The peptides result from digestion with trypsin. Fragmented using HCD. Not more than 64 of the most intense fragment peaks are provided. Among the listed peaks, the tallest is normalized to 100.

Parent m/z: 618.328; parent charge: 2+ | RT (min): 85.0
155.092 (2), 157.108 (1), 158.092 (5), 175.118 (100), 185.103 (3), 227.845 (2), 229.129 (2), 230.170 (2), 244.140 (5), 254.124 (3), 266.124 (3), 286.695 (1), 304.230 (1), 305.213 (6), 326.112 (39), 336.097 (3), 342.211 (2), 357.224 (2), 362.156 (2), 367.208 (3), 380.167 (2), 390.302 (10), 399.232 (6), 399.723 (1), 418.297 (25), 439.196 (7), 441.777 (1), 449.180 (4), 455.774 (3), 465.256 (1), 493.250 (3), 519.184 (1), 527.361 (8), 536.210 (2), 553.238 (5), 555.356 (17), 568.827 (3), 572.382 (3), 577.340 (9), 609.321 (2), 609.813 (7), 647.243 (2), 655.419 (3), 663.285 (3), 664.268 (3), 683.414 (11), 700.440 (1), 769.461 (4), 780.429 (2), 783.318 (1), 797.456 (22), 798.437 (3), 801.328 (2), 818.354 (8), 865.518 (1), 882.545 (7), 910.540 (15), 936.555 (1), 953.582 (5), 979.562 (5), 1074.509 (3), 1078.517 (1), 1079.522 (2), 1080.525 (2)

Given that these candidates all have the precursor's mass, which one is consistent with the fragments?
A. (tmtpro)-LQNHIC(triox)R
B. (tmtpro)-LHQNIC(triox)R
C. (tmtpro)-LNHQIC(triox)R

(B)
The matched b and y ions number 9 for A, 12 for B and 9 for C.

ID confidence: 90%
Assigned peaks:
157.108: y1-H2O
158.092: y1-NH3
175.118: y1
266.124: internal HQ
305.213: tag ion
326.112: y2
380.167: internal HQN
390.302: a1
399.232: b4^2
418.297: b1
439.196: y3
455.774: b5^2
493.250: internal HQNI
527.361: a2
536.210: y4-NH3
553.238: y4
555.356: b2
609.321: precursor-H2O^2
609.813: precursor-NH3^2
655.419: a3
664.268: y5-NH3
683.414: b3
769.461: a4
780.429: b4-NH3
797.456: b4
801.328: y6-NH3
818.354: y6
882.545: a5
910.540: b5